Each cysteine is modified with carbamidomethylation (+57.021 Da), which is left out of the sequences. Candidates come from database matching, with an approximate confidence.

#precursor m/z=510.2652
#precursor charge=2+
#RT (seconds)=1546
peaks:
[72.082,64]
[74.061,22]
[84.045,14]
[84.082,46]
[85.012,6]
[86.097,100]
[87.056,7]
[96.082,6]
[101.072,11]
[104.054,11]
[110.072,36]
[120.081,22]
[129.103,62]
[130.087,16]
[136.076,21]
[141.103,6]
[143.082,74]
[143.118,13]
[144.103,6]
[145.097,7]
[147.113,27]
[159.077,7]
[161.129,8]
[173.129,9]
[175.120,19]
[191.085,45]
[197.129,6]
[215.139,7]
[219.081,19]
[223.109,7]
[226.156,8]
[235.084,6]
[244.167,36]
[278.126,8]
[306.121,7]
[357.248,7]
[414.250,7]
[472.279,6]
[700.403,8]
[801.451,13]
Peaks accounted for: 147.113 [y1], 244.167 [y2], 357.248 [y3], 700.403 [y7], 801.451 [y8], 219.081 [b2], 129.103 [y1-H2O], 130.087 [y1-NH3], 226.156 [y2-H2O], 191.085 [a2], 74.061 [immonium T], 84.045 [immonium Q-NH3], 84.082 [immonium K-NH3], 86.097 [immonium L/I], 101.072 [immonium Q], 104.054 [immonium M]
ID: SMTGTGQLPK
Confidence: 0.99
Mods: none
Elemental formula: C42H74N12O15S
Calculated mass: 1018.5117 Da
Precursor error: +4.0 ppm
Precursor neutral mass: 1018.516 Da

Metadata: Species in the dataset: Candidatus Kuenenia stuttgartensis and Candidatus Brocadia sapporoensis. The sample: material: enrichment culture biomass. Protease used: trypsin. How were the spectra acquired? On Q Exactive, using HCD.